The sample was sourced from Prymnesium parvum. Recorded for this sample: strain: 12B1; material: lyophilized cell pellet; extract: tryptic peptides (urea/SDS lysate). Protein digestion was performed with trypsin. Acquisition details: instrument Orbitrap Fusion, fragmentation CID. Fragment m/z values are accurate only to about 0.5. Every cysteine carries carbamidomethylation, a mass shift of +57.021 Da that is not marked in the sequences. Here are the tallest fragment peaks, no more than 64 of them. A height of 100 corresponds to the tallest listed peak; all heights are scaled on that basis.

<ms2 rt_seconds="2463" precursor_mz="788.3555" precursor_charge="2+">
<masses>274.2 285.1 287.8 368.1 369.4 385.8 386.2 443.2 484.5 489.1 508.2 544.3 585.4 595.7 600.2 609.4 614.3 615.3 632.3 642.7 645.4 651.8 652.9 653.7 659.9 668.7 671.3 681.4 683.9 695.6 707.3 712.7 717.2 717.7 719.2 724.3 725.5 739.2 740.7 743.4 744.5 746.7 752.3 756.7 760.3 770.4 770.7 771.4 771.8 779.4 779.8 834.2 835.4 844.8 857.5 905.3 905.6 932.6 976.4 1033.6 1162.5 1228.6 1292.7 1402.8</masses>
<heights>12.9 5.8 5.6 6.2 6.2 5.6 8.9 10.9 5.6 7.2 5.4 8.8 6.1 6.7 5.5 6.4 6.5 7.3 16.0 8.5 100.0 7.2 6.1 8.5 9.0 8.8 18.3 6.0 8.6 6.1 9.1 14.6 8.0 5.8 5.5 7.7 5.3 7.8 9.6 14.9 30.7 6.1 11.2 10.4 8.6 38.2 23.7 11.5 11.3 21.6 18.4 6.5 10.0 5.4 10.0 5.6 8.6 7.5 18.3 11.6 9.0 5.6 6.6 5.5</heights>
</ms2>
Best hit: AAAAEGEAADSEIDGAK - almost certain
PTMs: none; Molecular formula: C63H102N18O29; Mass error: -6.1 ppm; From protein: Protein kinase domain-containing protein (AB1Y20_006103, A0AB34J3S1); Protein positions: 815-831; Taxon: Prymnesium parvum; Neutral mass: 1574.696 Da; Order not shown by the fragments: G6-E7, E12-K17
Annotation: y6 632.3, y7 719.2, y8 834.2, y9 905.3, y10 976.4, y12 1162.5, y15(2+) 717.2, b4 285.1, b7 600.2, b8 671.3, y6-18 614.3, y6-17 615.3, y11-18(2+) 544.3, b9-18 724.3, a5 386.2, a6 443.2, precursor-18(2+) 779.4